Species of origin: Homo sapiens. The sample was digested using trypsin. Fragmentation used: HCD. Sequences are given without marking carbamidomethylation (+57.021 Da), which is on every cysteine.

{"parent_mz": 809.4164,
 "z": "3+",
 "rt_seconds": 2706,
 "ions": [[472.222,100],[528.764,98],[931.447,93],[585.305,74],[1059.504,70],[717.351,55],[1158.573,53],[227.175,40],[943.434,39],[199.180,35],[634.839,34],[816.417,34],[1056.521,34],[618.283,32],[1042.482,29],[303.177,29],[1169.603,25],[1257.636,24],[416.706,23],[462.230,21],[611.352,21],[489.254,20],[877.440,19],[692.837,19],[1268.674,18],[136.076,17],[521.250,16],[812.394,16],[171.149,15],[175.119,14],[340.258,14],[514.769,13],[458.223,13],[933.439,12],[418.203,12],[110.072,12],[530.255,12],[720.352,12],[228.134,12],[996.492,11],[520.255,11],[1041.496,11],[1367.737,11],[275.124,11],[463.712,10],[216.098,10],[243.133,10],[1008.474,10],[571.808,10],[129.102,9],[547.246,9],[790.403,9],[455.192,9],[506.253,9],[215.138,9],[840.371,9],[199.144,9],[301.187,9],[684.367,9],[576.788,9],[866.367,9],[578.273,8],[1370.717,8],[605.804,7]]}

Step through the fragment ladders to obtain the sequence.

The precursor, m/z 809.4164 with charge state 3+, has neutral mass 2425.227 Da.

y series (read from the C-terminus; start 19.018, water plus a proton):
y1 175.119: +156.101 = R
y? 303.177: +128.058 = a mass that would fit Q, or A + G
y? 418.203: +115.026 = D
y? 547.246: +129.043 = E
y? 618.283: +71.037 = A
y? 717.351: +99.068 = V
y? 816.417: +99.066 = V
y? 931.447: +115.030 = maybe D
y? 1059.504: +128.057 = Q
y? 1158.573: +99.069 = V
y? 1257.636: +99.063 = V
y? 1370.717: +113.081 = L/I
From the end of the y ladder to the whole peptide (MH+): 1055.52 = residues not identified by this step

Reading the b ions from the N-terminus, with a proton (1.007) as the start:
b2 275.124: +274.117 = maybe H + H
b4 489.254: +214.130 = a mass that would fit L/I + T
b? 943.434: +454.180 = residues not identified by this step
b? 1056.521: +113.087 = L/I
b? 1169.603: +113.082 = L/I
b? 1268.674: +99.071 = V
b? 1367.737: +99.063 = V

That gives [gap 274.117][gap 214.130][gap 454.180]LLVVQ[gap 115.030]VVAED[gap 128.058]R; these steps do not settle the rest. Any L could be I.

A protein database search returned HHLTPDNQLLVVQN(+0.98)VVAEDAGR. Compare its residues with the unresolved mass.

The gap of 274.117 is HH, calculated 274.118.
The gap of 214.130 is LT, calculated 214.132.
The gap of 454.180 is PDNQ, calculated 454.181.
The gap of 115.030 is N(+0.98), calculated 115.027.
The gap of 128.058 is AG, calculated 128.059.
Whole peptide: calculated 2425.235 Da, measured 2425.227.

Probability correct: 0.98
Fragment assignments:
imm. H 110.07
internal VV-28 171.15
y1 175.12
internal VV 199.14
internal LL-28 199.18
internal LT 215.14
internal LL 227.18
internal VQ 228.13
b2 275.12
y3 303.18
y4 418.20
b8-17^2 463.71
b8^2 472.22
b4 489.25
b9-17^2 520.26
y10-18^2 521.25
b9^2 528.76
y10^2 530.26
y5 547.25
b10-17^2 576.79
b10^2 585.31
y6 618.28
b11^2 634.84
b12^2 684.37
y7 717.35
y8 816.42
y9 931.45
b8 943.43
y10-18 1041.50
y10-17 1042.48
b9 1056.52
y10 1059.50
y11 1158.57
b10 1169.60
y12 1257.64
b11 1268.67
b12 1367.74
y13 1370.72